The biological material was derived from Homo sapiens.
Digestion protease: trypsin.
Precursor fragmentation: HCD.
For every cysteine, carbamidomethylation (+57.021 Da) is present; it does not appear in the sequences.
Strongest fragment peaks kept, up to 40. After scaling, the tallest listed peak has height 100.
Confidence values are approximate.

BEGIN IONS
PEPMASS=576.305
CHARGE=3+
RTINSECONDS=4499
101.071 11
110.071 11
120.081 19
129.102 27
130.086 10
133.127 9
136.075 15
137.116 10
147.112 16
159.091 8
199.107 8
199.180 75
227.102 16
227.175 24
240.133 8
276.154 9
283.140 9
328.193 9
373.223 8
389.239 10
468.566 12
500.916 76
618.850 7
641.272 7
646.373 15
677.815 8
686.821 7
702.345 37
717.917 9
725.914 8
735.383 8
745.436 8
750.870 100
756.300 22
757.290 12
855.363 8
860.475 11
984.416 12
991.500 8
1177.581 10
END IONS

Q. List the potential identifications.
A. LLPPEWMDVEKLEK [0.99]

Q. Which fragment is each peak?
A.
129.102,y1-H2O
130.086,y1-NH3
147.112,y1
159.091,imm W
199.107,int. PE-CO
199.180,a2
227.102,int. PE
227.175,b2
276.154,y2
373.223,y6++
389.239,y3
468.566,y11+++
500.916,y12+++
641.272,int. PPEWM
646.373,y5
702.345,y11++
745.436,y6
750.870,y12++
756.300,int. PPEWMD
860.475,y7
991.500,y8
1177.581,y9